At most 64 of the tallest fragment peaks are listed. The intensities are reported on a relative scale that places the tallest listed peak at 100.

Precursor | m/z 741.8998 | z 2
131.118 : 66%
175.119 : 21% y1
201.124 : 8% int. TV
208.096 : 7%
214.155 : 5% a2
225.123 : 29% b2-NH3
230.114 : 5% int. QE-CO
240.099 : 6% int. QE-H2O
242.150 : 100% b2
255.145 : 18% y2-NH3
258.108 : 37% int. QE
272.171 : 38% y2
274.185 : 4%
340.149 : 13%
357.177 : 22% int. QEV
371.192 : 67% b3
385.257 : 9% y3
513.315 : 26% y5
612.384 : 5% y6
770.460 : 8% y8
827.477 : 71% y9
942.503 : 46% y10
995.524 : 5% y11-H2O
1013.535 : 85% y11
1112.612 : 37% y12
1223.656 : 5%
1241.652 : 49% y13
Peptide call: IQEVADGGTVGALPR 99%
Mods: none | Calculated monoisotopic mass: 1481.7838 Da | Mass error: +0.8 ppm | Bond coverage: 11 of 14 | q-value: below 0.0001 | Residues whose order the peaks leave open: I1-Q2, G8-T9, G11-A12

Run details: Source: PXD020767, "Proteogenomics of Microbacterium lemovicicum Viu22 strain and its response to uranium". The sample derives from Microbacterium sp. LEw-1055. The sample: strain: Viu22. For digestion, trypsin was used. What were the spectra measured on? Q Exactive HF.